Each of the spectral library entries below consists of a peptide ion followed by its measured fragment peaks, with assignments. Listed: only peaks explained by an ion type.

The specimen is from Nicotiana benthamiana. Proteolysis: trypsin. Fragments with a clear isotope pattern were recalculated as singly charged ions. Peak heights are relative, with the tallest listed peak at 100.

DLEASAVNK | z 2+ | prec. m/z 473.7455
peak 102.055 I=4 [immonium E]
peak 129.102 I=7 [y1-18]
peak 147.113 I=5 [y1]
peak 159.076 I=2 [int(AS)]
peak 201.123 I=100 [a2]
peak 229.118 I=27 [b2]
peak 244.129 I=3 [y2-17]
peak 258.145 I=2 [int(SAV)]
peak 261.156 I=18 [y2]
peak 329.183 I=2 [int(ASAV)]
peak 358.158 I=8 [b3]
peak 360.224 I=6 [y3]
peak 431.261 I=4 [y4]
peak 518.293 I=14 [y5]
peak 589.330 I=33 [y6]
peak 700.360 I=11 [y7-18]
peak 718.372 I=46 [y7]
Chance of being right: 0.99

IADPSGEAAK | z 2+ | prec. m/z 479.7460
peak 129.102 I=11 [y1-18]
peak 130.086 I=6 [y1-17]
peak 147.113 I=9 [y1]
peak 157.133 I=33 [a2]
peak 185.128 I=26 [b2]
peak 218.150 I=3 [y2]
peak 289.187 I=4 [y3]
peak 300.156 I=14 [b3]
peak 387.684 I=7 [y8(2+)]
peak 562.283 I=7 [y6]
peak 659.335 I=100 [y7]
peak 774.363 I=41 [y8]
peak 845.399 I=36 [y9]
Chance of being right: 0.99

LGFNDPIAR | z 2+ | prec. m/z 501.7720
peak 120.081 I=87 [immonium F]
peak 143.118 I=12 [a2]
peak 171.113 I=19 [b2]
peak 175.119 I=26 [y1]
peak 262.118 I=9 [int(FN)]
peak 456.293 I=100 [y4]
peak 571.319 I=23 [y5]
peak 685.361 I=47 [y6]
peak 832.429 I=22 [y7]
peak 889.451 I=66 [y8]
Chance of being right: 0.99

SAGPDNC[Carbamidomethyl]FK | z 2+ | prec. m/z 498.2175
peak 120.081 I=3 [immonium F]
peak 127.086 I=18 [int(GP-28)]
peak 129.102 I=12 [y1-18]
peak 130.086 I=8 [y1-17]
peak 131.081 I=56 [a2]
peak 147.113 I=17 [y1]
peak 155.081 I=8 [int(GP)]
peak 159.076 I=33 [b2]
peak 213.087 I=3 [int(PD)]
peak 216.098 I=7 [b3]
peak 270.109 I=4 [int(GPD)]
peak 294.181 I=4 [y2]
peak 410.176 I=3 [y7-18(2+)]
peak 454.212 I=5 [y3]
peak 568.254 I=15 [y4]
peak 683.281 I=34 [y5]
peak 780.334 I=93 [y6]
peak 820.331 I=6 [y7-17]
peak 837.355 I=100 [y7]
Chance of being right: 0.99

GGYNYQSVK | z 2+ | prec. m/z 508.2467
peak 129.102 I=60 [y1-18]
peak 130.086 I=32 [y1-17]
peak 136.076 I=100 [immonium Y]
peak 147.113 I=54 [y1]
peak 333.213 I=12 [y3]
peak 624.334 I=25 [y5]
peak 738.377 I=30 [y6]
Chance of being right: 0.99